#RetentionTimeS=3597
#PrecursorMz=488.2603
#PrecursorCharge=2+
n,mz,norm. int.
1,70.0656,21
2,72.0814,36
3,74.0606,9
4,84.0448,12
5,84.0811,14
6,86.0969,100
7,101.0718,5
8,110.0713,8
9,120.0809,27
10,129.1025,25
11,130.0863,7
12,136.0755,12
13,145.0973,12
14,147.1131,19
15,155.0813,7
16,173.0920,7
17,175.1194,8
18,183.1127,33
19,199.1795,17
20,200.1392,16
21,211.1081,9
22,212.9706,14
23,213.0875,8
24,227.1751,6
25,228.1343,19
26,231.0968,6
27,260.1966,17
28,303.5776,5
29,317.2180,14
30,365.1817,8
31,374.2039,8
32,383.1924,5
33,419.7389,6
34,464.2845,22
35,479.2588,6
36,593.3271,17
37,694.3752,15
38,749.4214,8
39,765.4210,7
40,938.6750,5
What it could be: {"[Gln->pyro-Glu]-QVATEFGLK": 0.99}
Chemical formula: C45H70N10O14
Precursor mass error: -1.3 ppm
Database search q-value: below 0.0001
What each peak is:
72.0814 Imm-V
74.0606 Imm-T
84.0448 a1+
84.0811 Imm-K-NH3
86.0969 Imm-L/I
101.0718 Imm-Q
120.0809 Imm-F
129.1025 y1-H2O+
130.0863 y1-NH3+
145.0973 internal AT-CO
147.1131 y1+
155.0813 internal AT-H2O
173.0920 internal AT
183.1127 a2+
211.1081 b2+
213.0875 internal TE-H2O
231.0968 internal TE
260.1966 y2+
317.2180 y3+
365.1817 b4-H2O+
374.2039 y7-H2O++
383.1924 b4+
464.2845 y4+
479.2588 precursor-H2O++
593.3271 y5+
694.3752 y6+
765.4210 y7+

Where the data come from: Taxonomy: Bos taurus. Experimental condition: strain: German Holstein; material: kidney cortex and medulla; medium: total mixed ration, 15% crude protein. Proteins were cut into peptides with trypsin. The data come from Q Exactive HF.